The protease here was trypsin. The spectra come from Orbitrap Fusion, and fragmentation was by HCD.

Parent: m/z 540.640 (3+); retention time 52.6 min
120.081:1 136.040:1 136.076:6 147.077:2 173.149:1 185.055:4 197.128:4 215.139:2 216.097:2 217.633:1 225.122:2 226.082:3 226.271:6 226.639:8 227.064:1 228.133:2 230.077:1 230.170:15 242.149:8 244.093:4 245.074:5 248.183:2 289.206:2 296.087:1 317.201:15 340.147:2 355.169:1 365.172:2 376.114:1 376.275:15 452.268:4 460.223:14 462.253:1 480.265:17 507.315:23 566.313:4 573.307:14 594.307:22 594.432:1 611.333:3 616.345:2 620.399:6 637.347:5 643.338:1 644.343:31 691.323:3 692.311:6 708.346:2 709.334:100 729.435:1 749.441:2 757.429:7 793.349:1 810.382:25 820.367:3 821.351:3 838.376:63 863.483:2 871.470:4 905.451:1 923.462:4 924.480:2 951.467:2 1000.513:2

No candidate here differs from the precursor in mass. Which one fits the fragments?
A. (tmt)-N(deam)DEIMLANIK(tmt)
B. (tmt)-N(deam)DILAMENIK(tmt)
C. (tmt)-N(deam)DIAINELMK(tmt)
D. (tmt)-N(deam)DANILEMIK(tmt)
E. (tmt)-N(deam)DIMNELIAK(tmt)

C
Matched b and y ions per candidate: 2 for A, 5 for B, 11 for C, 6 for D and 3 for E.

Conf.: confident, 98%
Fragment ions: 644.343: b_4 | 507.315: y_2 | 376.275: y_1 | 317.201: a_1 | 230.170: intact tag | 573.307: b_3 | 460.223: b_2 | 757.429: b_5 | 620.399: y_3 | 871.470: b_6 | 616.345: a_4 | 749.441: y_4 | 1000.513: b_7 | 863.483: y_5 | 729.435: a_5